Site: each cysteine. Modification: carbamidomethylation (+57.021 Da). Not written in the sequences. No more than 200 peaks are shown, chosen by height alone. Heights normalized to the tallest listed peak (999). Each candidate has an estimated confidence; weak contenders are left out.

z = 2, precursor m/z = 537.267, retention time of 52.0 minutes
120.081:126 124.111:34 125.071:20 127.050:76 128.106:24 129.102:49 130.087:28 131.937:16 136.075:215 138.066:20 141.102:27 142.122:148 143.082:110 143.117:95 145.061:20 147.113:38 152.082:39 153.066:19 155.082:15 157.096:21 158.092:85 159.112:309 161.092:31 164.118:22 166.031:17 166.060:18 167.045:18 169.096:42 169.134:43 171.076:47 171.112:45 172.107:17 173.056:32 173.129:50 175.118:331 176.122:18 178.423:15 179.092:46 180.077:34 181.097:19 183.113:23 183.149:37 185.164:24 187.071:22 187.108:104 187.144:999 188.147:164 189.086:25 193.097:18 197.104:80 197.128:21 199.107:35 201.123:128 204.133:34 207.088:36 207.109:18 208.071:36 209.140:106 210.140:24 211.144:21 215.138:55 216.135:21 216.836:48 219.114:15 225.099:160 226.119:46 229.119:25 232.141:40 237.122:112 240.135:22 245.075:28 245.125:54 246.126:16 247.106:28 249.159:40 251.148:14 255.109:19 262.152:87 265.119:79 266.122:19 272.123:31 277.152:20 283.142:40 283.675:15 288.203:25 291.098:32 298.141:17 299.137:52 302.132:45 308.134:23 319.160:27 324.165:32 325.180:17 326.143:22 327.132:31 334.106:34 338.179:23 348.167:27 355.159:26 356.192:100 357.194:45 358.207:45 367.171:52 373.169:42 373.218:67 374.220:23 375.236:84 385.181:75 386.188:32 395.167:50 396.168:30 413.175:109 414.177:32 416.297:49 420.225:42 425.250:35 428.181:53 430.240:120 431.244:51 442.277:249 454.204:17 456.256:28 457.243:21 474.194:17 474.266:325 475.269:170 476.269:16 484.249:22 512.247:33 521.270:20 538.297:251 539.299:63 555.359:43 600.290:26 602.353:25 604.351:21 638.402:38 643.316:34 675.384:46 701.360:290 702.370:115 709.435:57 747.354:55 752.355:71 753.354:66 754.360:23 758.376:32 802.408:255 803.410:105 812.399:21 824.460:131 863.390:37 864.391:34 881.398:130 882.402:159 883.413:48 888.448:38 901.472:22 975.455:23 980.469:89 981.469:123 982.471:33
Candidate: GDVTYYLSR (confidence 99%)
Chemical formula: C48H72N12O16; Monoisotopic mass: 1072.5189 Da; Share of listed intensity explained: 20%; Backbone bonds with an ion: 6 of 8; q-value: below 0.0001; Stretches of unproven order: G1-D2
Matched peaks: {"136.075": "immonium Y", "145.061": "a2", "158.092": "y1-NH3", "173.056": "b2", "175.118": "y1", "176.122": "y1 isotope", "245.125": "y2-NH3", "246.126": "y2-NH3 isotope", "262.152": "y2", "272.123": "b3", "355.159": "b4-H2O", "358.207": "y3-NH3", "373.169": "b4", "375.236": "y3", "428.181": "int(TYY)", "521.270": "y4-NH3", "701.360": "y5", "702.370": "y5 isotope", "802.408": "y6", "803.410": "y6 isotope", "881.398": "b8-H2O", "901.472": "y7"}

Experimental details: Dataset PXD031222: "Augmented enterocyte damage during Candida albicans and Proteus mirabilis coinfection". Organisms in this study: Candida albicans and Proteus mirabilis HI4320. Experimental condition: strain: HI4320; medium: KBM cell culture medium; treatment: none (unconditioned medium); time: 5 h. For digestion, trypsin was used. MS used: Q Exactive HF.